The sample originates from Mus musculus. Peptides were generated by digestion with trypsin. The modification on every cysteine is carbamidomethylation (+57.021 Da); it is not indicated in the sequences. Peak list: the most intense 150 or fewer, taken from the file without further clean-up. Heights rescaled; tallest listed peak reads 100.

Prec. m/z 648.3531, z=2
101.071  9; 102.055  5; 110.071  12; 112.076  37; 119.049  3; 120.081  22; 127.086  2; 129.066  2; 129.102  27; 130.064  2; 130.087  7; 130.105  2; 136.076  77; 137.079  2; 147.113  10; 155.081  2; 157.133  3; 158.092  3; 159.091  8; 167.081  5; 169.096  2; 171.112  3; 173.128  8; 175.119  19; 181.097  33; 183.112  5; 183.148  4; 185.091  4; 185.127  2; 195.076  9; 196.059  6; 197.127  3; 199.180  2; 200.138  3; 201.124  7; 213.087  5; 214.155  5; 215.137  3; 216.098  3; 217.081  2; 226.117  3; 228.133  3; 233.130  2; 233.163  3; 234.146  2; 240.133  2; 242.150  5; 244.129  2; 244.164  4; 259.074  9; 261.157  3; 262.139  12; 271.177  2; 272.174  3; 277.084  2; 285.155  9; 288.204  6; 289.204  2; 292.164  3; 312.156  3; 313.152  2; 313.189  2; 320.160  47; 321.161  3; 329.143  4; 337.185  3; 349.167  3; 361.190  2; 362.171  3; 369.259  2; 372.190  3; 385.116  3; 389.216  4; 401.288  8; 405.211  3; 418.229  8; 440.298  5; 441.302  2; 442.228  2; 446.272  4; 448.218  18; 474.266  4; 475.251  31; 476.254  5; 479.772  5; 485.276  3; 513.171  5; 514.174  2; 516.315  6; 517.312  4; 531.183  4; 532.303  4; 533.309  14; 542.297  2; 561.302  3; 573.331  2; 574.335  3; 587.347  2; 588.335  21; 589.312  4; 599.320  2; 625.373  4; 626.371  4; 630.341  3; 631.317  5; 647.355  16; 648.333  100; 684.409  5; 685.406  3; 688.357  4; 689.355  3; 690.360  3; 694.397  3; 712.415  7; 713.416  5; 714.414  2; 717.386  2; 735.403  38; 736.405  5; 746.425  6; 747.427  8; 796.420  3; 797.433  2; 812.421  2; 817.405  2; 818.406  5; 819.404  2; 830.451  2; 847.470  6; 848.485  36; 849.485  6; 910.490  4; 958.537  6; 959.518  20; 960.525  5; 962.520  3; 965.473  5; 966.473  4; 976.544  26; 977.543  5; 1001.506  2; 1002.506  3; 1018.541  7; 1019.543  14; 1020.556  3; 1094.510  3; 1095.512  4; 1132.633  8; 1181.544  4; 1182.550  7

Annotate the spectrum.
- 136.076: immonium Y
- 320.160: b2
- 735.403: y7
- 848.485: y8
- 475.251: y5
- 129.102: y1-H2O
- 976.544: y9
- 120.081: immonium F
- 588.335: y6
- 959.518: y9-NH3
- 448.218: b3
- 533.309: a4
- 262.139: y2
- 147.113: y1
- 285.155: internal-K[Formyl]Q
- 101.071: immonium Q
- 1132.633: y10
- 418.229: y4
- 130.087: y1-NH3
- 958.537: y9-H2O
- 849.485: y8 iso1
- 977.543: y9 iso1
- 214.155: internal-QI-CO
- 960.525: y9-NH3 iso1
- 479.772: y9-H2O++
- 736.405: y7 iso1
- 242.150: internal-QI
- 476.254: y5 iso1
- 329.143: internal-GGVD
- 389.216: internal-QIF
- 171.112: internal-LG
- 321.161: b2 iso1
- 292.164: a2
- 561.302: b4
- 228.133: internal-LGG
- 137.079: immonium Y iso1
- 244.129: y2-H2O
- 717.386: y7-H2O
- 130.105: y1-H2O iso1

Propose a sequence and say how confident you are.
1. YK[Formyl]QIFLGGVDK [very likely, 90%]

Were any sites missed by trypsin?
Missed cleavages: none.

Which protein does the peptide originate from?
ADP/ATP translocase 2 (Slc25a5, P51881), residues 95 to 105.

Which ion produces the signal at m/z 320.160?
The m/z 320.160 peak is b2, meaning the first 2 residues (YK), charge 1+.

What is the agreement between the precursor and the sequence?
The m/z should be 648.3533 in theory, so the error is -0.4 ppm.